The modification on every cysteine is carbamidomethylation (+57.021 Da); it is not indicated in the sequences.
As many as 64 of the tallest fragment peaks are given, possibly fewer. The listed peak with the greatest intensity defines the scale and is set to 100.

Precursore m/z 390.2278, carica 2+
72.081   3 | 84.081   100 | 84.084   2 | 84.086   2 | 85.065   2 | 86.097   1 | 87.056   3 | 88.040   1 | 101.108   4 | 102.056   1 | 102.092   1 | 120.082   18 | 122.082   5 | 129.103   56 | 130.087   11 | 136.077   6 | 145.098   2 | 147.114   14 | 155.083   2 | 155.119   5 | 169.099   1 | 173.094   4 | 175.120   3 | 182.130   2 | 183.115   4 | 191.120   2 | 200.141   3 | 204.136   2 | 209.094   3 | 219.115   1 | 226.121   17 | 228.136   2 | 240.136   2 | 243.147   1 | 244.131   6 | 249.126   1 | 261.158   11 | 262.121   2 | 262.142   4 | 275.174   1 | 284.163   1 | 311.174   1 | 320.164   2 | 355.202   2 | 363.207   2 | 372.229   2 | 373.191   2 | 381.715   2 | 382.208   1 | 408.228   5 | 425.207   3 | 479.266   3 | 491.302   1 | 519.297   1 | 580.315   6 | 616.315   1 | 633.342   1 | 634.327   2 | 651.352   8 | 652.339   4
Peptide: KATAFNK (99%)
Formula: C35H58N10O10
Precursor mass error: +9.4 ppm
Matched intensity: 75%
Backbone bonds with an ion: 6 of 6
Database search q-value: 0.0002
Order not shown by the fragments: none
Marked peaks:
72.081   3 <n/a> | 84.081   100 <immonium K-NH3> | 84.084   2 <n/a> | 84.086   2 <n/a> | 85.065   2 <n/a> | 86.097   1 <n/a> | 87.056   3 <immonium N> | 88.040   1 <n/a> | 101.108   4 <a1> | 102.056   1 <n/a> | 102.092   1 <n/a> | 120.082   18 <immonium F> | 122.082   5 <n/a> | 129.103   56 <y1-H2O> | 130.087   11 <y1-NH3> | 136.077   6 <n/a> | 145.098   2 <n/a> | 147.114   14 <y1> | 155.083   2 <n/a> | 155.119   5 <n/a> | 169.099   1 <n/a> | 173.094   4 <n/a> | 175.120   3 <n/a> | 182.130   2 <b2-H2O> | 183.115   4 <b2-NH3> | 191.120   2 <n/a> | 200.141   3 <b2> | 204.136   2 <n/a> | 209.094   3 <n/a> | 219.115   1 <n/a> | 226.121   17 <n/a> | 228.136   2 <n/a> | 240.136   2 <y4^2> | 243.147   1 <y2-H2O> | 244.131   6 <y2-NH3> | 249.126   1 <n/a> | 261.158   11 <y2> | 262.121   2 <n/a> | 262.142   4 <n/a> | 275.174   1 <n/a> | 284.163   1 <b3-NH3> | 311.174   1 <n/a> | 320.164   2 <int. TAF> | 355.202   2 <b4-NH3> | 363.207   2 <n/a> | 372.229   2 <b4> | 373.191   2 <n/a> | 381.715   2 <precursor-NH3^2> | 382.208   1 <n/a> | 408.228   5 <y3> | 425.207   3 <n/a> | 479.266   3 <y4> | 491.302   1 <a5> | 519.297   1 <b5> | 580.315   6 <y5> | 616.315   1 <b6-NH3> | 633.342   1 <b6> | 634.327   2 <y6-NH3> | 651.352   8 <y6> | 652.339   4 <n/a>

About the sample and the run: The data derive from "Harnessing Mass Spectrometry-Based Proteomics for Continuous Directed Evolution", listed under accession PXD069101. The sample under study is from Saccharomyces cerevisiae. Sample conditions: method: nano C18 LC, Orbitrap Fusion DDA, label-free. Proteins were digested with trypsin. The technique used to fragment the peptides was HCD.